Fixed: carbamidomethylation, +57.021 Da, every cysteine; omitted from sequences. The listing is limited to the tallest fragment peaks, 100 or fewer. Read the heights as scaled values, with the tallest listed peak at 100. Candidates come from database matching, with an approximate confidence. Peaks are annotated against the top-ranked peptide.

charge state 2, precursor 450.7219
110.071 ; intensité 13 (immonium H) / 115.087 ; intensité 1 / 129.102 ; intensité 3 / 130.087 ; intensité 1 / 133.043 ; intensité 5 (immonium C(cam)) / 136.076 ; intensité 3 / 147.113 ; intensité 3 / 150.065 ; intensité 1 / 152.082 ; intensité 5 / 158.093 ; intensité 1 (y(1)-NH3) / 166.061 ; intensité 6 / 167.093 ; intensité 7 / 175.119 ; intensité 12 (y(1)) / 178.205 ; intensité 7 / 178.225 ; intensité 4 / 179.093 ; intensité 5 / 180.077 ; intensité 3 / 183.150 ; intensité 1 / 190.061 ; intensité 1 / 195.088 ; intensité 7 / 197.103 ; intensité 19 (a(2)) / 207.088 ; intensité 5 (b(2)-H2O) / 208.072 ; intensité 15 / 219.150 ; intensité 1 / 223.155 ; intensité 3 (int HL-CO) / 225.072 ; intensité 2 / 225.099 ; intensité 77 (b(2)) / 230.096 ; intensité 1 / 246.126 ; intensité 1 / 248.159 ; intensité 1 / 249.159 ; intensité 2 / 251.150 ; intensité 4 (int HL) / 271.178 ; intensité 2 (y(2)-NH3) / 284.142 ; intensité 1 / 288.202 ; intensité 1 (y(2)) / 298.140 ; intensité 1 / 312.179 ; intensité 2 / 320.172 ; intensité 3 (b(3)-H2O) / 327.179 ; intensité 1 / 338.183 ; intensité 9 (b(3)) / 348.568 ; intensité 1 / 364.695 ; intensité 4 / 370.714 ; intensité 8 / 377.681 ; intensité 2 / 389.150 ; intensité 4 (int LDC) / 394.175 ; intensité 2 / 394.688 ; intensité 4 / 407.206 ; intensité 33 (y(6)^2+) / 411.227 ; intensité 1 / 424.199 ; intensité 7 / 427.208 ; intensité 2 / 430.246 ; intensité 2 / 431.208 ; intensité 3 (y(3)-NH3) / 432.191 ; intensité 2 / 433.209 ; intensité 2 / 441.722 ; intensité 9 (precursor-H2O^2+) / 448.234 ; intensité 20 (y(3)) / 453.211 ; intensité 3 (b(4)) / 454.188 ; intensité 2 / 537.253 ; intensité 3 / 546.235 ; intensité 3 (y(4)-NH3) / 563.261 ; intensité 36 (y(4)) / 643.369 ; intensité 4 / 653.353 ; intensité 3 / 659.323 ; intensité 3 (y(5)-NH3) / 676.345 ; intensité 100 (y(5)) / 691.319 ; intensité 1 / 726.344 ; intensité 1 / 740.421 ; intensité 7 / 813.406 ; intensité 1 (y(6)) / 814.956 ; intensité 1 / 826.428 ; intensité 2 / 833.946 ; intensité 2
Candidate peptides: {"SHLDCIR": "99%"}
Molecular formula: C36H61N13O12S
Precursor mass error: +1.0 ppm
Backbone bonds with an ion: 6 of 6
Observed mass: 899.429 Da
Cleavage: one end was not made by the enzyme

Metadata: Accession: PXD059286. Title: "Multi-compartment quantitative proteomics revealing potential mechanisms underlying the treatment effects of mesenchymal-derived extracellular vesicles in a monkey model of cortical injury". The sample was obtained from Macaca mulatta. The peptides result from digestion with trypsin. MS/MS on Orbitrap Fusion Lumos, fragmentation by HCD.